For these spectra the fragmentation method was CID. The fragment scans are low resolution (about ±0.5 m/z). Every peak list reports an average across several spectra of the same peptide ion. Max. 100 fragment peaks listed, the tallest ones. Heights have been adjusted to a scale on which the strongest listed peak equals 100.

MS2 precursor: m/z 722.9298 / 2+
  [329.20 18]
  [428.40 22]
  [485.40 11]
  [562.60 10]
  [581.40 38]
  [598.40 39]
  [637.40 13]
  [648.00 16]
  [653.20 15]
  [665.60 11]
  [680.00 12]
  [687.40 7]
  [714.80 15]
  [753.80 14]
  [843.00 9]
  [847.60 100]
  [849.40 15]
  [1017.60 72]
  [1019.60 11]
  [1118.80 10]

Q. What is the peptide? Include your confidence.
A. NTLVGIPLYVLSR, almost certain

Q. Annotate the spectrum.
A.
m/z 329.20: b3
m/z 428.40: b4
m/z 485.40: b5
m/z 581.40: b6-NH3
m/z 598.40: b6
m/z 637.40: y5
m/z 714.80: parent-NH3++
m/z 847.60: y7
m/z 1017.60: y9

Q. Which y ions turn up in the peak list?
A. y5, y7 and y9.

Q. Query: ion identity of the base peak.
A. The ion at m/z 847.60 is y7, corresponding to the last 7 residues (PLYVLSR), charge 1+.

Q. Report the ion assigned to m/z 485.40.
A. The identity of the m/z 485.40 peak is b5: the first 5 residues (NTLVG), charge 1+.

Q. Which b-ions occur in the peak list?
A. b3, b4, b5 and b6.